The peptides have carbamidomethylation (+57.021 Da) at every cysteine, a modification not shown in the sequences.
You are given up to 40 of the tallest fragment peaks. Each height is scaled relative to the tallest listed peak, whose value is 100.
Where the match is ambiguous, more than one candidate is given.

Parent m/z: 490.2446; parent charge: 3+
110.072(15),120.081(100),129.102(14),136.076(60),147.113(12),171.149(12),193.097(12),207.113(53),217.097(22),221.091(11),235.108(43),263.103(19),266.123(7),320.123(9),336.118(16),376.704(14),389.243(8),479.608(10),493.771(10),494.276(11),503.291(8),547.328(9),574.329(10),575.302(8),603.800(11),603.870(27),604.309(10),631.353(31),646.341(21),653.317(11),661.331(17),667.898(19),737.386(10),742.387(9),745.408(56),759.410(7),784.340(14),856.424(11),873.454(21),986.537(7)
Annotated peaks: y1 +K 147.113, y3 +NK 389.243, y4 +N 503.291, y5 +A 574.329, y6 +G 631.353, y7 +Q 759.410, y8 +N 873.454, y9 +L 986.537, y9++ 493.771, y10++ +Y 575.302, y12++ +DG 661.331, b2 +FD 263.103, b3 +G 320.123, y1-H2O 129.102, y7-NH3 742.387, y8-NH3 856.424, a2 235.108, int GY-CO 193.097, int GY 221.091, int DGY 336.118, immonium F 120.081, immonium Y 136.076, y9++ M+1 494.276
Best hit: FDGYLNQGANNKK, secure
Modifications: none | Matched intensity: 58% | Source protein: Long-chain fatty acid transport protein 4 (SLC27A4, Q6P1M0) | Position in protein: 460-472 | Taxon: Homo sapiens | Measured neutral mass: 1467.712 Da

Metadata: The specimen is from Homo sapiens. Cleavage enzyme: trypsin. The method of fragmentation was HCD.